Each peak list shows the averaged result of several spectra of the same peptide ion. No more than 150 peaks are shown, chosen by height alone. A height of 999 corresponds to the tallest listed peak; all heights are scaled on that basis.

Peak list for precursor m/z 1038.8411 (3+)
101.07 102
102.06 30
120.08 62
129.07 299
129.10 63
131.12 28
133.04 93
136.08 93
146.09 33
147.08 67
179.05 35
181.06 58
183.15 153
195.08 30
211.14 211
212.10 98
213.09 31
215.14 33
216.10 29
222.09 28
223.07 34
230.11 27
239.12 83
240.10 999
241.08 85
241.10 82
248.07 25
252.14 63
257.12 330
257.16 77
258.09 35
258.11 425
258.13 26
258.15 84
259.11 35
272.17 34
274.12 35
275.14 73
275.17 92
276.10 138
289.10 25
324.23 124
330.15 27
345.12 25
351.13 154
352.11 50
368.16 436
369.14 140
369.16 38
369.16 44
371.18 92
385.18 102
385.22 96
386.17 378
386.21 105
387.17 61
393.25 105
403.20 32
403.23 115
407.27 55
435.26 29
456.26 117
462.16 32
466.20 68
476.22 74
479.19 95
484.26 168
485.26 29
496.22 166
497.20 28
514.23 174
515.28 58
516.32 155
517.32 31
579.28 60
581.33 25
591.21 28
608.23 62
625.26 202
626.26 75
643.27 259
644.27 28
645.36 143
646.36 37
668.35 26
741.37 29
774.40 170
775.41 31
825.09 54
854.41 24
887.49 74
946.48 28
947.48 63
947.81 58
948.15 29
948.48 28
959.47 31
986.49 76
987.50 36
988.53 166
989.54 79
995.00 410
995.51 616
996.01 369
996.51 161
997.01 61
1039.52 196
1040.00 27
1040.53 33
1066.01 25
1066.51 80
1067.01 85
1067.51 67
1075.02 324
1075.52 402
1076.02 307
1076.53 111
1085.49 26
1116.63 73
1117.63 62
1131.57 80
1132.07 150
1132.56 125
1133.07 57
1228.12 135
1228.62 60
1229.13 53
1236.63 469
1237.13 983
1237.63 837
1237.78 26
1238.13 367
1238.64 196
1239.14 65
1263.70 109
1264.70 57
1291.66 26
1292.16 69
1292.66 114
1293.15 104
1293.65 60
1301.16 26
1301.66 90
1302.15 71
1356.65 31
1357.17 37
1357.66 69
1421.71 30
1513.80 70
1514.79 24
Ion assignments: b2-H2O+ at 240.10, y20++ M+1 at 1237.13, y20++ M+2 at 1237.63, y16++ M+1 at 995.51, y20++ at 1236.63, b3-H2O+ at 368.16, b2+ at 258.11, y16++ at 995.00, y17++ M+1 at 1075.52, b3+ at 386.17, y16++ M+2 at 996.01, y20++ M+3 at 1238.13, internal-QQ at 257.12, y17++ at 1075.02, y17++ M+2 at 1076.02, b5+ at 643.27, internal-PL at 211.14, b5-H2O+ at 625.26, b4+ at 514.23, y6+ at 774.40, internal-PLLC[Carbamidomethyl] at 484.26, b4-H2O+ at 496.22, y8+ at 988.53, y16++ M+3 at 996.51, y4+ at 516.32, internal-PL-CO at 183.15, y18++ M+1 at 1132.07, y5+ at 645.36, b3-NH3+ at 369.14, y20-NH3++ at 1228.12, y18++ M+2 at 1132.56, internal-PLL at 324.23, y3+ at 403.23, y17++ M+3 at 1076.53, y10+ at 1263.70, y3-NH3+ at 386.21, internal-QQQ at 385.18, imm Q at 101.07, y3-H2O+ at 385.22, imm C(cam) at 133.04, imm Y at 136.08, internal-LC[Carbamidomethyl]P at 371.18, y2+ at 275.17, y17-NH3++ M+1 at 1067.01, b2-NH3+ at 241.08, y2-NH3+ at 258.15, b2-H2O+ M+1 at 241.10, y18++ at 1131.57, y17-NH3++ at 1066.51, y8+ M+1 at 989.54, y2-H2O+ at 257.16, y16-NH3++ at 986.49, b5-H2O+ M+1 at 626.26, internal-PSYQ at 476.22, y7+ at 887.49, y9+ at 1116.63, y12+ at 1513.80, b22++ M+2 at 1357.66, internal-SYQS at 466.20, y17-NH3++ M+2 at 1067.51, y1-H2O+ at 129.10, y9+ M+1 at 1117.63, imm F at 120.08, b3+ M+1 at 387.17, y20-NH3++ M+1 at 1228.62, y18++ M+3 at 1133.07, y10+ M+1 at 1264.70, y20-NH3++ M+2 at 1229.13, b3-H2O+ M+1 at 369.16, b3-H2O+ M+1 at 369.16, b22++ M+1 at 1357.17, y5+ M+1 at 646.36, b2+ M+1 at 259.11, internal-C[Carbamidomethyl]P at 258.09, internal-LC[Carbamidomethyl] at 274.12, internal-TI at 215.14, y6+ M+1 at 775.41, b22++ at 1356.65, y4+ M+1 at 517.32, a1+ at 102.06, internal-IEEL at 485.26, internal-QS at 216.10, b4-NH3+ at 497.20, b5+ M+1 at 644.27, y15++ at 946.48, a2+ at 230.11, internal-PLLC[Carbamidomethyl]PS at 668.35, y21++ at 1301.16, internal-C[Carbamidomethyl]PS at 345.12, y17-H2O++ at 1066.01, y12+ M+1 at 1514.79
Plausible peptides:
  [Acetyl]-SQQQEPLLC[Carbamidomethyl]PSYQSYFKTIEELQQK 0.99
Modified residues: acetylation on the N-terminus and carbamidomethylation on C9; Molecular formula: C138H212N34O46S; Matched intensity: 79%; Bond coverage: 18 of 24

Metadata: This one is from Homo sapiens. Fragmentation mode: HCD.